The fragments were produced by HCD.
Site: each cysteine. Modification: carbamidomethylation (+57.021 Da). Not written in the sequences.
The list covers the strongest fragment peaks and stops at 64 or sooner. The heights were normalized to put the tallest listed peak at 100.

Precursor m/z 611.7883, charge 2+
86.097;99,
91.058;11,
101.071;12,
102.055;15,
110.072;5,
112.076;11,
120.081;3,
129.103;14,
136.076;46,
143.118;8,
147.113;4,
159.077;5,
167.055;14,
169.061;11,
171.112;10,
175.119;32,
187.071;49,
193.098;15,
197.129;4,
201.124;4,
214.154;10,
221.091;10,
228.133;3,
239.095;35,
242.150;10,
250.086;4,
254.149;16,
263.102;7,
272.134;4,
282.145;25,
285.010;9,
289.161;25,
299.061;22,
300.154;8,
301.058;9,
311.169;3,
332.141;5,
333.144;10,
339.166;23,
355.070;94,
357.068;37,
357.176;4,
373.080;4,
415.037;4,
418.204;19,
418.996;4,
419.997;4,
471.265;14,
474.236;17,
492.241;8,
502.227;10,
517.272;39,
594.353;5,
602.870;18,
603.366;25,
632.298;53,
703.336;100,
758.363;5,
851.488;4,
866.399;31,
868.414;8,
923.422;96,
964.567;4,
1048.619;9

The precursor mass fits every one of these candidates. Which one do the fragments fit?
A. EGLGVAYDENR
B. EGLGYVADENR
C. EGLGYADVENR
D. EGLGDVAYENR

Option C, EGLGYADVENR. Matching b and y ions: 8 for A, 9 for B, 11 for C and 8 for D.

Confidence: 0.99
Interpreted peaks: L/I immonium at 86.097, a1 at 102.055, Y immonium at 136.076, int GL-CO at 143.118, a2 at 159.077, b2-H2O at 169.061, int GL at 171.112, y1 at 175.119, b2 at 187.071, int GY-CO at 193.098, int GY at 221.091, int GLG at 228.133, y2-NH3 at 272.134, b3-H2O at 282.145, y2 at 289.161, b3 at 300.154, b4-H2O at 339.166, b4 at 357.176, y3 at 418.204, b5-H2O at 502.227, y4 at 517.272, y5 at 632.298, y6 at 703.336, y7 at 866.399, y8 at 923.422